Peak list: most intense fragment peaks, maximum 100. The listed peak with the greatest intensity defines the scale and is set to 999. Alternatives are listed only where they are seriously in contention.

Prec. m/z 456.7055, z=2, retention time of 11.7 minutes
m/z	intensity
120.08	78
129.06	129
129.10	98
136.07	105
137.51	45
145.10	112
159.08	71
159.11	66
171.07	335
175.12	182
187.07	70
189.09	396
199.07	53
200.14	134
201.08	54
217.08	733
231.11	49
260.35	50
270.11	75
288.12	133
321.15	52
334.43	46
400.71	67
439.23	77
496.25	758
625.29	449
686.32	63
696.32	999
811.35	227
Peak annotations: 696.32 -> y6 | 496.25 -> y4 | 217.08 -> b2 | 625.29 -> y5 | 189.09 -> a2 | 811.35 -> y7 | 175.12 -> y1 | 288.12 -> b3 | 136.07 -> imm(Y) | 439.23 -> y3 | 270.11 -> b3-H2O | 159.08 -> int. GT | 187.07 -> int. DA | 201.08 -> int. AE | 199.07 -> b2-H2O | 321.15 -> y2-NH3
Putative peptide: TDAEGTYR
Posterior probability: 99%
Modified residues: none; Calculated monoisotopic mass: 911.3985 Da; Matched intensity: 78%; Backbone bonds with an ion: 6 of 7; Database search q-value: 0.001; Order not shown by the fragments: T6-Y7

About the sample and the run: The proteins underwent trypsin digestion. These are HCD spectra acquired on Orbitrap Exploris 480.